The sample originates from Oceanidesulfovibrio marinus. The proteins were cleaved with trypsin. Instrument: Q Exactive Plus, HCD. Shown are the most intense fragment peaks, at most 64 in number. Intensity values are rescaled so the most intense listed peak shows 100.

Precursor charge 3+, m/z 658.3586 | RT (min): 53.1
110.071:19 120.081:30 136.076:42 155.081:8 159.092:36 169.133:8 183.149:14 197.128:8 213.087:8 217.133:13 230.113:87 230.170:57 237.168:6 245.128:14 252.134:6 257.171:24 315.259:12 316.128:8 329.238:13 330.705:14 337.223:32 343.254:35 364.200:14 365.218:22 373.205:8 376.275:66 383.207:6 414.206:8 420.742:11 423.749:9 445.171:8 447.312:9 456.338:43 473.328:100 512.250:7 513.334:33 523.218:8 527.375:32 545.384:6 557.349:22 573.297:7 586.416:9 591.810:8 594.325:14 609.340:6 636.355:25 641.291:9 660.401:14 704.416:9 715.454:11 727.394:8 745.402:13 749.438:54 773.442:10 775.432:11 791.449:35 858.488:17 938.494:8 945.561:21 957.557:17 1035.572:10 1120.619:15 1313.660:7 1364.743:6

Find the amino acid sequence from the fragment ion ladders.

A neutral mass of 1972.054 Da follows from the precursor at m/z 658.3586 with charge 3+.

y series, C-terminal residue first, counted from water plus a proton (19.018):
y1 376.275: +357.257 = K(+229.16)
y2 513.334: +137.059 = H
y3 660.401: +147.067 = F
y4 775.432: +115.031 = D
y5 938.494: +163.062 = Y
Last y ion to whole peptide (MH+): 1034.57 = an unread stretch

From the N-terminus, the b series, with one proton (1.007) as its origin:
b1 329.238: +328.231 = V with the terminal +229.16
b3 557.349: +228.111 = possibly D + L/I, or E + V, or M + P
b4 704.416: +147.067 = F
b5 791.449: +87.033 = S
b7 1035.572: +244.123 = possibly F + P, or L/I + M
b9 1313.660: +278.088 = possibly D + Y, or M + M(+15.99)
Subtract the last b ion from the whole peptide (MH+, less water): 641.39 = an unread stretch

From these steps alone: [+229.1629]-V[228.111]FS[244.123]YDFHK[+229.1629].

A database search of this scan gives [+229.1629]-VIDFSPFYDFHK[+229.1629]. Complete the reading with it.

- ID: calculated 228.111, observed 228.111
- PF: calculated 244.121, observed 244.123
The peptide's calculated mass is 1972.050 Da.

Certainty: confident, 99%
Fragment annotation: imm H at 110.07, imm F at 120.08, imm Y at 136.08, whole tag at 230.17, y2++ at 257.17, b1+ at 329.24, y3++ at 330.71, y1+ at 376.28, y2+ at 513.33, PFYD internal at 523.22, b3+ at 557.35, y7++ at 591.81, y3+ at 660.40, b4+ at 704.42, b5-H2O+ at 773.44, y4+ at 775.43, b5+ at 791.45, y5+ at 938.49, b7+ at 1035.57, b9+ at 1313.66